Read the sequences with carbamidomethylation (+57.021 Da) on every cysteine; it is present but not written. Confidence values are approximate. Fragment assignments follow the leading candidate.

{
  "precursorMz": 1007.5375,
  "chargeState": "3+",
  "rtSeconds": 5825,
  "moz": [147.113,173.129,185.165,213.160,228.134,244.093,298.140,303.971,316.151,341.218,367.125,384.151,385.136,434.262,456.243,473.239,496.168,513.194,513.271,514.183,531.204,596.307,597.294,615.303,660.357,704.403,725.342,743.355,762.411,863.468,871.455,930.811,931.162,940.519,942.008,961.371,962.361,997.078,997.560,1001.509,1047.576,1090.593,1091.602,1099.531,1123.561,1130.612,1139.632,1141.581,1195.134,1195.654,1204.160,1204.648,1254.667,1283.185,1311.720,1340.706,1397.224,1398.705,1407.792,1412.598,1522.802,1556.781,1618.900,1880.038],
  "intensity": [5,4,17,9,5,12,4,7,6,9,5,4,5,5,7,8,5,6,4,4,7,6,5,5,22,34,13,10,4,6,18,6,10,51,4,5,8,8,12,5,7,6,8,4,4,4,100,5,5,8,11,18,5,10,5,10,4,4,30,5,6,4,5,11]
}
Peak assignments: {"147.113": "y1 +K", "434.262": "y4 +VST", "660.357": "y6 +PE", "1407.792": "y13", "704.403": "y13++", "1522.802": "y14 +D", "1880.038": "y17 +PFL", "940.519": "y17++", "997.078": "y18++ +L", "1047.576": "y19++ +T", "1139.632": "y21++ +PS", "1204.160": "y22++ +E", "1254.667": "y23++ +T", "1283.185": "y24++ +G", "1340.706": "y25++ +D", "213.160": "b2 +LV", "341.218": "b3 +Q", "456.243": "b4 +D", "513.271": "b5 +G", "743.355": "b7 +TE", "1141.581": "b11", "1618.900": "y15-NH3", "1130.612": "y21-H2O++", "1195.134": "y22-H2O++", "1195.654": "y22-NH3++", "596.307": "b6-H2O", "597.294": "b6-NH3", "725.342": "b7-H2O", "1123.561": "b11-H2O", "185.165": "a2", "228.134": "internal VQ", "244.093": "internal QD", "298.140": "internal EVS-H2O", "316.151": "internal EVS", "473.239": "internal PFLD"}
Proposed sequence: LVQDGTEPSTLPFLDPNARPLVPEVSTK (confident, 99%)
Chemical formula: C135H218N34O44 | Theoretical neutral mass: 3019.5866 Da | Precursor mass error: +1.3 ppm | Bond coverage: 14 of 27 | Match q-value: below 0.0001 | Precursor neutral mass: 3019.591 Da | Residues the ladder does not order: L1-V2, P8-S9, P12-L14, P16-V22, P23-E24, V25-T27

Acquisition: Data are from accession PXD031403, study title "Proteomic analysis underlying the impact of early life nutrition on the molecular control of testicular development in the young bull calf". The sample analysed here came from Bos taurus. Conditions of this sample: material: testes parenchyma. enzyme=trypsin. The mass spectrometer used was Q Exactive, with HCD as the fragmentation method.